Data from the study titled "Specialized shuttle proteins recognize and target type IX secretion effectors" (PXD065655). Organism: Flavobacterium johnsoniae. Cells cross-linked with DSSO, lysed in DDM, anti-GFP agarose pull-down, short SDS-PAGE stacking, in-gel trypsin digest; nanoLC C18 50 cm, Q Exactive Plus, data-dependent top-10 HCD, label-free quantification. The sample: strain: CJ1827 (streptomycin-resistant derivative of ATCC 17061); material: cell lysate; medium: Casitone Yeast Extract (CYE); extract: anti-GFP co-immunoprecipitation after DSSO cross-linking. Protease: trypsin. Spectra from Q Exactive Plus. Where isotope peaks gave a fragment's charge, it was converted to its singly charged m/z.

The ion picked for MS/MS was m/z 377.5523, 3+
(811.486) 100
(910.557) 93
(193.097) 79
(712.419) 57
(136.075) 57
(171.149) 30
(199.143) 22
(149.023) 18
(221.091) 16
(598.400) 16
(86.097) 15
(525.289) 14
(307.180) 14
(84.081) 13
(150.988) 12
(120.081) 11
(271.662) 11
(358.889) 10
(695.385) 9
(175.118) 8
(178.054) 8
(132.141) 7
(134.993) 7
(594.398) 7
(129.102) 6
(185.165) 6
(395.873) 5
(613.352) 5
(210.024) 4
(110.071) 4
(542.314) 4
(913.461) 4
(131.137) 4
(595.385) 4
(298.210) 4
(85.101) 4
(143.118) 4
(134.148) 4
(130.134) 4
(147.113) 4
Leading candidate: GYVVVAPNRR, 99%
Modifications: none
Formula: C50H83N17O13
Theoretical neutral mass: 1129.6356 Da
Bonds covered: 6 of 9
Identified fragments:
136.075 → imm(Y)
171.149 → internal VV-CO
175.118 → y1
193.097 → a2
199.143 → internal VV
221.091 → b2
271.662 → y4²⁺
298.210 → internal VVV
307.180 → y5²⁺
525.289 → y4-NH3
542.314 → y4
613.352 → y5
695.385 → y6-NH3
712.419 → y6
811.486 → y7
910.557 → y8